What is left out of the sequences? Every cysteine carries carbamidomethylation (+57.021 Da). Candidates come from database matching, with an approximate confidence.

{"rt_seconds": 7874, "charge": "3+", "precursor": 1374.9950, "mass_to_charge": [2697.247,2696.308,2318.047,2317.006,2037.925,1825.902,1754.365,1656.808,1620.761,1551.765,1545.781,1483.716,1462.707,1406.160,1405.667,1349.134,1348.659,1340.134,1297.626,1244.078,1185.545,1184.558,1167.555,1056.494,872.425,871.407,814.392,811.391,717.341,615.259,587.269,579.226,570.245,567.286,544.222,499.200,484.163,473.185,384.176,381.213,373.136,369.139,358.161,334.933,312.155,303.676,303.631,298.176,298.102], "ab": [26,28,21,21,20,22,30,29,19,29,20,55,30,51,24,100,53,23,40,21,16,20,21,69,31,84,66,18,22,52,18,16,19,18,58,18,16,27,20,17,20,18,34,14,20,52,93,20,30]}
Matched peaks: 717.341 -> y6; 814.392 -> y7; 871.407 -> y8; 1056.494 -> y10; 1184.558 -> y11; 1297.626 -> y12; 1483.716 -> y13; 1620.761 -> y14; 2317.006 -> y20; 1244.078 -> y22++; 2697.247 -> y24; 1349.134 -> y24++; 1406.160 -> y25++; 1462.707 -> y26++; 1656.808 -> y29++; 1825.902 -> y33++; 358.161 -> b3; 473.185 -> b4; 544.222 -> b5; 615.259 -> b6; 811.391 -> b8; 1340.134 -> y24-H2O++; 587.269 -> a6; 298.176 -> internal PVT
Match: DLEDAAPVTTWLNPLGIYDQ[Deamidated]STTHWLQGQGPPEQESK [0.55]; alternatively DLEDAAPVTTWLNPLGIYDQSTTHWLQGQGPPEQESK picked at isotope +1 [0.25]; alternatively DLEDAAPVTTWLN[Deamidated]PLGIYDQSTTHWLQGQGPPEQESK [0.05]
Protein: Nuclear exosome regulator NRDE2 (NRDE2, Q9H7Z3)
Location: 258-294
Organism: Homo sapiens
Neutral mass: 4121.963 Da

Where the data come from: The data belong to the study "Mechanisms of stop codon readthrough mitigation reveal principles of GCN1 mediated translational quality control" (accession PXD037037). Species listed for the study: Caenorhabditis elegans and Homo sapiens. Digest: trypsin. The instrument was Q Exactive HF, and the fragmentation method was HCD.